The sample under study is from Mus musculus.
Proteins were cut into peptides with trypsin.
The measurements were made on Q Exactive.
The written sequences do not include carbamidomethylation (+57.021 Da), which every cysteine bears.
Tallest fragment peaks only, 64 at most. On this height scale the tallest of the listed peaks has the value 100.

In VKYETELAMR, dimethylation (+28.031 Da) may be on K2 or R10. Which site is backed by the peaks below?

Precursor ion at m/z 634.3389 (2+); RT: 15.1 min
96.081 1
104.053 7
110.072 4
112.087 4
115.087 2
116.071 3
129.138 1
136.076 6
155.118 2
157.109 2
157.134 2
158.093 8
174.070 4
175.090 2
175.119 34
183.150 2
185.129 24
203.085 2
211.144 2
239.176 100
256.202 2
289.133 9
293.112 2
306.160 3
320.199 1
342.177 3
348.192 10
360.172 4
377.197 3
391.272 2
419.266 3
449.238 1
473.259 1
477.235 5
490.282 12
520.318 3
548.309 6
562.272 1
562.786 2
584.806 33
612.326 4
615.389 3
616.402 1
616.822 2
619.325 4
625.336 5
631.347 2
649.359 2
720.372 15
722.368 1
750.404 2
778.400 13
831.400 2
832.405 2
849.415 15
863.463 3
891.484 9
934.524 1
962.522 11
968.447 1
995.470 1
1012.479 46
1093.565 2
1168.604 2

Checked against y1 at 175.119, y6 at 720.372 and y8 at 1012.479: K2 fits, no fit for R10. With the modification at K2, the peptide reads VK[Dimethyl]YETELAMR.

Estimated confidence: 0.90
Labelled peaks:
b2-17: 239.176
y8: 1012.479
y1: 175.119
y9(2+): 584.806
internal-LA: 185.129
y6: 720.372
y7: 849.415
b6: 778.400
y4: 490.282
b8: 962.522
b7: 891.484
y2-17: 289.133
y1-17: 158.093
immonium M: 104.053
b4: 548.309
immonium Y: 136.076
prec-18(2+): 625.336
y3-17: 360.172
immonium R-17: 112.087
y5: 619.325
y3: 377.197
a4: 520.318
y2: 306.160
b3: 419.266
a3: 391.272
a6: 750.404
b2: 256.202
internal-AM: 203.085
b9: 1093.565
b5-18: 631.347
internal-LA-28: 157.134
y9: 1168.604
b5: 649.359
internal-YE: 293.112
y7-18 M+1: 832.405
internal-AM-28: 175.090
y7-18: 831.400
y1-18: 157.109
internal-K[Dimethyl]Y: 320.199
a8: 934.524
y4-17: 473.259
internal-K[Dimethyl]YE: 449.238